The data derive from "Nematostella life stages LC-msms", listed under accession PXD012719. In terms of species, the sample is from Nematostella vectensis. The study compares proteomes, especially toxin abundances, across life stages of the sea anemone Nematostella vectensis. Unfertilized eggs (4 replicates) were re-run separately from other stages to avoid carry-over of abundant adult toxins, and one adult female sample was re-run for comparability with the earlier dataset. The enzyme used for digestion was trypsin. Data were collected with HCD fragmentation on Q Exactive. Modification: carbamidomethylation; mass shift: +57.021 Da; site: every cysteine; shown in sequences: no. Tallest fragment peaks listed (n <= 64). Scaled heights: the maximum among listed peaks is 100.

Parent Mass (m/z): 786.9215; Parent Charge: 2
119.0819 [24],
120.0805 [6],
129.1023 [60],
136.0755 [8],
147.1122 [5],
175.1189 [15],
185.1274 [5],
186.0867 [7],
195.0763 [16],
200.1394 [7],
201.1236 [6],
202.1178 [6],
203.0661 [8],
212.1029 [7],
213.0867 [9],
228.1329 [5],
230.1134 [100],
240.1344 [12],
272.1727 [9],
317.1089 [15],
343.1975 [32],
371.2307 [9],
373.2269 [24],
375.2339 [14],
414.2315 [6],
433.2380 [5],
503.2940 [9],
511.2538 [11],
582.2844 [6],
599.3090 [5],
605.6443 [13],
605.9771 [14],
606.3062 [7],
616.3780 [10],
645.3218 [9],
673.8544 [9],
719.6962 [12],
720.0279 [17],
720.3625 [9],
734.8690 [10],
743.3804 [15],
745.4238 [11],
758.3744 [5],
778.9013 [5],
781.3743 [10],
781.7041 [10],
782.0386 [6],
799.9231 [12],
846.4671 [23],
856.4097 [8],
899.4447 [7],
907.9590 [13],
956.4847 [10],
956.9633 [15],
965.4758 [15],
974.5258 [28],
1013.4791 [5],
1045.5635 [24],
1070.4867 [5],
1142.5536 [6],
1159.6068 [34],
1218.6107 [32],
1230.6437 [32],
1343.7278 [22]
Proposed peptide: TQLANAQTELQSLR, confident, 99%
Formula: C65H113N21O24
Calculated monoisotopic mass: 1571.8267 Da
Intensity explained: 46%
Bond coverage: 11 of 13
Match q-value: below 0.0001
Neutral mass: 1571.828 Da
Stretches of unproven order: T1-Q2, S12-L13
Explained peaks: [(230.1134, "b2"), (1159.6068, "y10"), (1230.6437, "y11"), (343.1975, "b3"), (974.5258, "y8"), (1045.5635, "y9"), (846.4671, "y7"), (1343.7278, "y12"), (175.1189, "y1"), (375.2339, "y3"), (745.4238, "y6"), (511.2538, "b5-NH3"), (616.3780, "y5"), (503.2940, "y4"), (213.0867, "b2-NH3"), (186.0867, "int. AN"), (212.1029, "b2-H2O"), (201.1236, "int. SL"), (414.2315, "b4"), (202.1178, "a2"), (582.2844, "b6-NH3"), (599.3090, "b6"), (185.1274, "int. LA")]